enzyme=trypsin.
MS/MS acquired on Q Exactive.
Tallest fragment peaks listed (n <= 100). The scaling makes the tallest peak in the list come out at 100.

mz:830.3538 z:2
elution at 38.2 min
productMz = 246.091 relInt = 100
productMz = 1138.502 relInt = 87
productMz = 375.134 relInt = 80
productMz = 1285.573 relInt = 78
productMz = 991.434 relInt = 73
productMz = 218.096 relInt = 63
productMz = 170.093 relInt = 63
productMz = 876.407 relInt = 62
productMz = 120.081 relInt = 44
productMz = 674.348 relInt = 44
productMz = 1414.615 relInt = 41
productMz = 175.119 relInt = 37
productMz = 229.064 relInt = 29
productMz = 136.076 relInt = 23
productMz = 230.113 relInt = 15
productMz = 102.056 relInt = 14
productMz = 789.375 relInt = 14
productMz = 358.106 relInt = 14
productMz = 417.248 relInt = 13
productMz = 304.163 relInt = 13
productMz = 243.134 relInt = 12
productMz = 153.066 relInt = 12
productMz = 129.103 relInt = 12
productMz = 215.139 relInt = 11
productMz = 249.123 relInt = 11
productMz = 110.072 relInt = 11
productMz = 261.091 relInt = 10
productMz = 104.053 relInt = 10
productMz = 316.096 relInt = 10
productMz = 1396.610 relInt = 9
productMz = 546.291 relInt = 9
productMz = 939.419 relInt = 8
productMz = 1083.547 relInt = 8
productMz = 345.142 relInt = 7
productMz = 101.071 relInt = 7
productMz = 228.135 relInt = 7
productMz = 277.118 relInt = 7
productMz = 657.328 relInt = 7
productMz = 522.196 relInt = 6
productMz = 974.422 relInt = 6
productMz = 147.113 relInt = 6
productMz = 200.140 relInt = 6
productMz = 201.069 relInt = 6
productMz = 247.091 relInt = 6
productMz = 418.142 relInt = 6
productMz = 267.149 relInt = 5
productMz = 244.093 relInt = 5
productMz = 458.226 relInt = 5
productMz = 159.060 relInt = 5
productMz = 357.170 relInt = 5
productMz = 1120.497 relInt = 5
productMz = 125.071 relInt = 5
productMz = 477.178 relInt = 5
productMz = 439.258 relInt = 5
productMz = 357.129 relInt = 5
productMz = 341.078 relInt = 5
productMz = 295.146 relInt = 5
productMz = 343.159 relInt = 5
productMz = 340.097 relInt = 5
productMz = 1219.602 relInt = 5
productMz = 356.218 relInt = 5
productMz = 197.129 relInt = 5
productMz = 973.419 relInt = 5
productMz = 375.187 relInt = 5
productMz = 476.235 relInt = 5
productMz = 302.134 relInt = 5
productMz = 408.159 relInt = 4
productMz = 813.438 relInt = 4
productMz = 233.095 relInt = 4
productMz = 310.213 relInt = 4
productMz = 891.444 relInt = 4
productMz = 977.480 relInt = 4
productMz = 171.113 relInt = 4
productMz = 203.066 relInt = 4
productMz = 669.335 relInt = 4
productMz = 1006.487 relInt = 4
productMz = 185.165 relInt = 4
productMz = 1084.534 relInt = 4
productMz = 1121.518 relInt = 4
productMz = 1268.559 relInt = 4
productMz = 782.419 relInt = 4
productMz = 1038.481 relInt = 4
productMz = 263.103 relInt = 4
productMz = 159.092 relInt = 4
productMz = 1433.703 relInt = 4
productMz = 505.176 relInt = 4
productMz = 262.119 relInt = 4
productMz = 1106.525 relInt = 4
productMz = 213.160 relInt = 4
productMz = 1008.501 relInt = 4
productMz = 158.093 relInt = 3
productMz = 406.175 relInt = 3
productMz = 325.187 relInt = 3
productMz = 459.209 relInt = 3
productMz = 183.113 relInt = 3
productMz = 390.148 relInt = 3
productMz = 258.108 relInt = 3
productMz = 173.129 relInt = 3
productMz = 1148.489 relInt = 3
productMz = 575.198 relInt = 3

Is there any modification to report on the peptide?
No, none to report.

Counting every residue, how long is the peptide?
The peptide has 13 residues.

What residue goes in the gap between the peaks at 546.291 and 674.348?
Spacing 128.057 -> glutamine (Q), residue mass 128.059.

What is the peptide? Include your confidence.
NMEFFDSDQEIER 0.99

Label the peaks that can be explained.
175.119	y1 +R
304.163	y2 +E
417.248	y3 +I
546.291	y4 +E
674.348	y5 +Q
789.375	y6 +D
876.407	y7 +S
991.434	y8 +D
1138.502	y9 +F
1285.573	y10 +F
1414.615	y11 +E
246.091	b2 +NM
375.134	b3 +E
158.093	y1-NH3
973.419	y8-H2O
1120.497	y9-H2O
1396.610	y11-H2O
229.064	b2-NH3
358.106	b3-NH3
505.176	b4-NH3
218.096	a2
203.066	internal-DS
215.139	internal-EI-CO
230.113	internal-QE-CO
233.095	internal-ME-CO
243.134	internal-EI
244.093	internal-DQ
249.123	internal-EF-CO
258.108	internal-QE
261.091	internal-ME
263.103	internal-FD
267.149	internal-FF-CO
277.118	internal-EF
295.146	internal-FF
390.148	internal-MEF-H2O
408.159	internal-MEF
101.071	immonium Q
102.056	immonium E
104.053	immonium M
120.081	immonium F

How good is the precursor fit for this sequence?
The error is +2.9 ppm relative to the theoretical m/z of 830.3514.